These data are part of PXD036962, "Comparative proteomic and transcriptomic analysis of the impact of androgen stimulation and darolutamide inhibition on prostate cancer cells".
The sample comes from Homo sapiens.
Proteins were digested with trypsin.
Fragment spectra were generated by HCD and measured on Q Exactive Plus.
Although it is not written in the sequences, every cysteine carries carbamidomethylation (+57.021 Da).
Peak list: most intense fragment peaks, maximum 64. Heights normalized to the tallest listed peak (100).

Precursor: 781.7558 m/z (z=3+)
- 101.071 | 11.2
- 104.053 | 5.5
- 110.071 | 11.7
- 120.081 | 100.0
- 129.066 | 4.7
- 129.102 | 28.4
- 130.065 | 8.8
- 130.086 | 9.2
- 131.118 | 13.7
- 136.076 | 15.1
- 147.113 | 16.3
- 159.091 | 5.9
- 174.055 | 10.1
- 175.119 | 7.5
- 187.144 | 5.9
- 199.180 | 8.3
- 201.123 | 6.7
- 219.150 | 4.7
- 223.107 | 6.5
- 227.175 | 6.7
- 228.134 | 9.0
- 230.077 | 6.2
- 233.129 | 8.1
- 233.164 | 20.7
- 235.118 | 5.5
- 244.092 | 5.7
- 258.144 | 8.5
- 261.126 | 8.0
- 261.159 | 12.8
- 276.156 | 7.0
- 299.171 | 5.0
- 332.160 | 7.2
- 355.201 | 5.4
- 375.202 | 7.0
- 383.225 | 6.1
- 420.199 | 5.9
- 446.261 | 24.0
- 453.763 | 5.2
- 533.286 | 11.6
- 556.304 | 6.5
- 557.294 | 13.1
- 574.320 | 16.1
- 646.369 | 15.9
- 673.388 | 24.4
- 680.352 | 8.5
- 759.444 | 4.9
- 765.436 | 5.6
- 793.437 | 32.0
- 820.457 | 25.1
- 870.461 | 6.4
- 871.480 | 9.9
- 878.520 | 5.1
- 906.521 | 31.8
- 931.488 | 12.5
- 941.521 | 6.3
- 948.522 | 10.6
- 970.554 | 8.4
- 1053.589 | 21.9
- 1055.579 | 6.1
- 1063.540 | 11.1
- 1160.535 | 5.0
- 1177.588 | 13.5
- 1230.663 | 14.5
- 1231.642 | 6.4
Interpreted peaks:
147.113	y1
276.156	y2
446.261	y4
574.320	y5
673.388	y6
820.457	y7
948.522	y8
1063.540	y9
1177.588	y10
261.159	b2
680.352	b6
793.437	b7
906.521	b8
453.763	b8^2
1053.589	b9
129.102	y1-H2O
130.086	y1-NH3
258.144	y2-H2O
556.304	y5-H2O
557.294	y5-NH3
931.488	y8-NH3
233.164	a2
765.436	a7
878.520	a8
199.180	int LL-CO
227.175	int LL
228.134	int LN
230.077	int ND
235.118	int PH
244.092	int DQ
299.171	int GQL
375.202	int FLN
420.199	int PHGQ
533.286	int PHGQL
646.369	int PHGQLL
101.071	immonium Q
110.071	immonium H
120.081	immonium F
First choice: FLPHGQLLFLNDQFVQGLEK
Estimated probability: 99%
Calculated monoisotopic mass: 2342.2423 Da; Mass error: +1.4 ppm; Explained intensity: 75%; Bonds covered: 14 of 19; Source protein: AP-5 complex subunit sigma-1 (AP5S1, Q9NUS5); Observed mass: 2342.246 Da